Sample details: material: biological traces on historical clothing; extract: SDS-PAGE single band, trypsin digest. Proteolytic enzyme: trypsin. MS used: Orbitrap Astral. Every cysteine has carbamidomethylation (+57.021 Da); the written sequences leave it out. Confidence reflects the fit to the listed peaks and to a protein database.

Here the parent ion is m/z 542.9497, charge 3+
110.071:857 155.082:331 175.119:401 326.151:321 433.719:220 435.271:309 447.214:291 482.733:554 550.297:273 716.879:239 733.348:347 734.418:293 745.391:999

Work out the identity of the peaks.
y1 175.12
y3 435.27
y4 550.30
y6 734.42
y12(2+) 716.88
y13(2+) 745.39
b6(2+) 326.15
b8(2+) 447.21
b9(2+) 482.73
Imm-H 110.07

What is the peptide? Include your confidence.
HGGRENLEAIDFIR
Certainty: 0.85
Alternative assignments: HGGRENLEAIDFLR [0.15]
The I/L forms fit the peaks equally well.